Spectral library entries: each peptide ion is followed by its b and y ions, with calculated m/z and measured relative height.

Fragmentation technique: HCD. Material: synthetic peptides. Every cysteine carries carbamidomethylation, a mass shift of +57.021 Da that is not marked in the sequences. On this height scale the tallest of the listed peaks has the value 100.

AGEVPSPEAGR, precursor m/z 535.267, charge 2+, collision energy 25
-----
(129.066 5%) (b2)
(258.108 37%) (b3)
(357.177 35%) (b4)
(406.717 5%) (y8^2)
(529.273 4%) (y5)
(616.305 3%) (y6)
(713.358 100%) (y7)
(812.426 3%) (y8)
-----

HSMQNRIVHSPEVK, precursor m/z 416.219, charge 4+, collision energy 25
-----
(147.113 26%) (y1)
(225.098 11%) (b2)
(236.642 26%) (y4^2)
(246.181 54%) (y2)
(280.158 23%) (y5^2)
(348.687 6%) (y6^2)
(368.522 66%) (b9^3)
(375.224 20%) (y3)
(377.674 6%) (b6^2)
(397.533 49%) (b10^3)
(429.884 6%) (b11^3)
(434.216 29%) (b7^2)
(472.277 71%) (y4)
(472.898 66%) (b12^3)
(483.751 100%) (b8^2)
(505.921 20%) (b13^3)
(508.937 23%) (y13^3)
(532.814 9%) (y9^2)
(552.280 60%) (b9^2)
(559.309 34%) (y5)
(589.836 3%) (y10^2)
(595.796 26%) (b10^2)
(696.367 6%) (y6)
(708.844 14%) (b12^2)
(966.494 9%) (b8)
-----

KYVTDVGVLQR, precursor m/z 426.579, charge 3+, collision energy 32
-----
(175.119 23%) (y1)
(208.634 7%) (y3^2)
(292.166 3%) (b2)
(303.178 32%) (y2)
(382.203 3%) (b7^2)
(391.234 9%) (b3)
(416.262 100%) (y3)
(492.282 3%) (b4)
(515.330 22%) (y4)
(572.352 83%) (y5)
(607.309 69%) (b5)
(671.420 4%) (y6)
(706.377 4%) (b6)
(763.398 22%) (b7)
(862.467 3%) (b8)
-----

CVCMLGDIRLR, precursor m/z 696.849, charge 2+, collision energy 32
-----
(175.119 52%) (y1)
(260.106 46%) (b2)
(288.203 13%) (y2)
(420.137 63%) (b3)
(487.284 8%) (y8^2)
(551.177 14%) (b4)
(557.388 100%) (y4)
(567.300 31%) (y9^2)
(616.834 13%) (y10^2)
(672.415 7%) (y5)
(729.437 26%) (y6)
(836.310 13%) (b7)
(842.521 12%) (y7)
(973.561 8%) (y8)
(1105.495 11%) (b9)
(1133.592 20%) (y9)
(1218.579 9%) (b10)
-----

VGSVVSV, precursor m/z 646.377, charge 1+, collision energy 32
-----
(118.086 1%) (y1)
(157.097 8%) (b2)
(205.118 20%) (y2)
(244.129 59%) (b3)
(304.187 12%) (y3)
(343.198 100%) (b4)
(442.266 15%) (b5)
(529.298 6%) (b6)
(547.309 2%) (y6)
-----

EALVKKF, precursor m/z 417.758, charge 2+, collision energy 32
-----
(166.086 47%) (y1)
(201.087 38%) (b2)
(261.176 3%) (y4^2)
(294.181 100%) (y2)
(314.171 12%) (b3)
(317.718 27%) (y5^2)
(335.218 16%) (b6^2)
(353.237 18%) (y6^2)
(422.276 82%) (y3)
(521.345 54%) (y4)
(634.429 26%) (y5)
(669.429 35%) (b6)
(705.466 7%) (y6)
-----

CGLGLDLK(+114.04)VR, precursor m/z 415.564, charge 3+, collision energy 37
-----
(175.119 66%) (y1)
(218.059 55%) (b2)
(274.187 100%) (y2)
(331.143 46%) (b3)
(388.165 31%) (b4)
(501.249 6%) (b5)
(516.325 86%) (y3)
(616.276 8%) (b6)
(629.409 36%) (y4)
(744.436 31%) (y5)
(857.520 10%) (y6)
(914.542 7%) (y7)
-----

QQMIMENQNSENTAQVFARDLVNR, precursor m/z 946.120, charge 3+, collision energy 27
-----
(175.119 6%) (y1)
(257.124 21%) (b2)
(388.165 12%) (b3)
(495.778 6%) (y8^2)
(501.249 4%) (b4)
(501.314 8%) (y4)
(545.312 3%) (y9^2)
(609.341 3%) (y10^2)
(616.341 3%) (y5)
(644.860 4%) (y11^2)
(695.383 6%) (y12^2)
(752.405 8%) (y13^2)
(816.926 7%) (y14^2)
(860.442 15%) (y15^2)
(917.464 25%) (y16^2)
(981.493 19%) (y17^2)
(1038.515 53%) (y18^2)
(1103.036 43%) (y19^2)
(1168.556 100%) (y20^2)
(1225.098 36%) (y21^2)
(1290.618 39%) (y22^2)
-----

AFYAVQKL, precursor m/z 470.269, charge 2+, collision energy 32
-----
(132.102 30%) (y1)
(219.113 81%) (b2)
(260.197 96%) (y2)
(382.176 47%) (b3)
(388.255 32%) (y3)
(453.213 11%) (b4)
(487.324 43%) (y4)
(558.361 89%) (y5)
(721.424 100%) (y6)
-----

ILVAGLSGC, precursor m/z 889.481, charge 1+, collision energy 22
-----
(323.102 10%) (y3)
(397.281 9%) (b4)
(436.186 16%) (y4)
(454.302 46%) (b5)
(493.208 50%) (y5)
(564.245 81%) (y6)
(567.386 100%) (b6)
(654.419 57%) (b7)
(663.313 45%) (y7)
(711.440 21%) (b8)
-----

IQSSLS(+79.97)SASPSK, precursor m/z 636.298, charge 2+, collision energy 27
-----
(147.113 13%) (y1)
(242.150 56%) (b2)
(329.182 7%) (b3)
(331.198 21%) (y3)
(416.214 3%) (b4)
(418.230 6%) (y4)
(489.267 5%) (y5)
(579.756 17%) (y11^2)
(743.297 11%) (y7)
(856.381 9%) (y8)
(943.413 13%) (y9)
(1030.445 100%) (y10)
(1038.450 5%) (b10)
-----

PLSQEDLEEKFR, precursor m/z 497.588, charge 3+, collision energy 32
-----
(175.119 19%) (y1)
(211.144 25%) (b2)
(225.645 3%) (y3^2)
(290.166 4%) (y4^2)
(298.176 8%) (b3)
(322.187 27%) (y2)
(354.687 3%) (y5^2)
(411.229 25%) (y6^2)
(426.235 9%) (b4)
(450.282 34%) (y3)
(468.743 8%) (y7^2)
(533.264 12%) (y8^2)
(555.277 9%) (b5)
(579.325 63%) (y4)
(597.293 13%) (y9^2)
(640.810 100%) (y10^2)
(670.304 37%) (b6)
(697.352 35%) (y11^2)
(708.367 65%) (y5)
(783.388 4%) (b7)
(821.452 29%) (y6)
(912.431 2%) (b8)
(936.479 39%) (y7)
(1065.521 48%) (y8)
(1193.580 4%) (y9)
(1280.612 3%) (y10)
-----

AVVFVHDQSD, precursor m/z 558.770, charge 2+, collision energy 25
-----
(134.045 12%) (y1)
(171.113 84%) (b2)
(221.077 23%) (y2)
(270.181 28%) (b3)
(349.135 1%) (y3)
(417.250 6%) (b4)
(424.183 2%) (y7^2)
(448.735 2%) (b8^2)
(464.162 1%) (y4)
(473.717 38%) (y8^2)
(492.251 5%) (b9^2)
(516.318 2%) (b5)
(601.221 17%) (y5)
(653.377 2%) (b6)
(700.290 24%) (y6)
(768.404 2%) (b7)
(847.358 69%) (y7)
(896.462 14%) (b8)
(946.427 100%) (y8)
(983.495 4%) (b9)
(1045.495 2%) (y9)
-----

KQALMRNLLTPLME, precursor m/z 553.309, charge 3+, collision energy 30
-----
(148.060 89%) (y1)
(279.101 43%) (y2)
(478.279 4%) (b8^2)
(489.238 8%) (y4)
(534.821 11%) (b9^2)
(585.345 55%) (b10^2)
(633.871 29%) (b11^2)
(690.413 100%) (b12^2)
(755.933 17%) (b13^2)
(765.413 4%) (y13^2)
(1068.635 5%) (b9)
(1169.682 5%) (b10)
-----